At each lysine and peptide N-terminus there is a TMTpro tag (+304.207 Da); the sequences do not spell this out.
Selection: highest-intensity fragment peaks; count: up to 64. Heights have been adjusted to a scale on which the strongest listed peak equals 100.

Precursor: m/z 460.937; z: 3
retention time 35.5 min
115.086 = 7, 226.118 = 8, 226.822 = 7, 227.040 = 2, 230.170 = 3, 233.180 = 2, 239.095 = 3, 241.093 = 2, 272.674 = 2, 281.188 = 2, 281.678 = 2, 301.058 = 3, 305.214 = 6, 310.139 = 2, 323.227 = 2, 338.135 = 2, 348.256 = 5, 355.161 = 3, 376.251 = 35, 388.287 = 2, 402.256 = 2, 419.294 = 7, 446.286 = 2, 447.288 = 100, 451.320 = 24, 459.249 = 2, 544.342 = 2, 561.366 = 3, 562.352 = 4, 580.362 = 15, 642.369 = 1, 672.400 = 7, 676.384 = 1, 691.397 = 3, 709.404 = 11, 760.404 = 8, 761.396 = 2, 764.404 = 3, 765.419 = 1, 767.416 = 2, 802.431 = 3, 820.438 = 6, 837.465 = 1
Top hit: AAPQEEK
Probability correct: 0.99
Explained intensity: 78% | Bonds covered: 6 of 6 | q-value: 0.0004 | Measured neutral mass: 1379.789 Da | Residues the ladder does not order: none
Ion assignments:
b2	447.288
b1	376.251
y1	451.320
y2	580.362
y3	709.404
internal PQ	226.118
a2	419.294
b4	672.400
intact tag	305.214
y4-NH3	820.438
a1	348.256
y2-H2O	562.352
y3-H2O	691.397
internal PQE	355.161
y2-H2O^2	281.678
y5-NH3^2	459.249
b3	544.342
y4	837.465

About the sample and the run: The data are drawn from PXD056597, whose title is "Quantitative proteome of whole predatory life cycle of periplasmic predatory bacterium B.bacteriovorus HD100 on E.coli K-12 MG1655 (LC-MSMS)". The sample was sourced from Bdellovibrio bacteriovorus HD100. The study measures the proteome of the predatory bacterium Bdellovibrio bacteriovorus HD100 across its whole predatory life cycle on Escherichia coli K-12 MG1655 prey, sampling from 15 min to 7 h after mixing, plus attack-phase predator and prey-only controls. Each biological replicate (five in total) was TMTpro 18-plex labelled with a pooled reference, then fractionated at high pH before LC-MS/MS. The sample: strain: HD100 and K-12 MG1655; material: cell pellet; genotype: wild type; medium: Ca/HEPES buffer. Digest: trypsin. The instrument used was Orbitrap Fusion Lumos.